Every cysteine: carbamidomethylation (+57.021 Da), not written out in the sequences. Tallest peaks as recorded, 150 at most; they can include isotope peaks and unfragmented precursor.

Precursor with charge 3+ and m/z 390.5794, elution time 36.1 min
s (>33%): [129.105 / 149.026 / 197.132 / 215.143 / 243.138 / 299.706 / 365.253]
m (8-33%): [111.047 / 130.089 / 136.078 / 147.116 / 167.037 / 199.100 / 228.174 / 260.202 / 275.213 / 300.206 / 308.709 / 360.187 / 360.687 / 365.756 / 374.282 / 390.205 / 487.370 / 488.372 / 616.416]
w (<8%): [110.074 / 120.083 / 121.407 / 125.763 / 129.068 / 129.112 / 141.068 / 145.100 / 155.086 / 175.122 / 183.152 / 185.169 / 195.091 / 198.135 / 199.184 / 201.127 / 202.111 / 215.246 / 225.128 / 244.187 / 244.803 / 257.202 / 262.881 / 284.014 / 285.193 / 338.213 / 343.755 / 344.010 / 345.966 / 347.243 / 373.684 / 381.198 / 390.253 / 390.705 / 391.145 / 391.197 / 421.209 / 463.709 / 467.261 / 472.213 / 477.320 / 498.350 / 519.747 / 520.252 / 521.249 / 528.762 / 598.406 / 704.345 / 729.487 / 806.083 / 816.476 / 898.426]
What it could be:
1. (ac)-RELLEIVKK	near certain
Mods: acetylation on the N-terminus | Formula: C53H96N14O15 | Calculated mass: 1168.7180 Da | Mass error: -1.4 ppm | Matched intensity: 40% | Backbone bonds with an ion: 6 of 8 | Species: Homo sapiens
Interpreted peaks: [(129.105, "y1-H2O"), (130.089, "y1-NH3"), (147.116, "y1"), (244.187, "y4 2+"), (257.202, "y2-H2O"), (275.213, "y2"), (299.706, "y5-H2O 2+"), (300.206, "y5-H2O 2+ M+1"), (308.709, "y5 2+"), (365.253, "y6 2+"), (365.756, "y6 2+ M+1"), (374.282, "y3"), (477.320, "y8-H2O 2+"), (487.370, "y4"), (488.372, "y4 M+1"), (598.406, "y5-H2O"), (616.416, "y5"), (729.487, "y6")]

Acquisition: Sample species: Homo sapiens. Fragmentation type: HCD.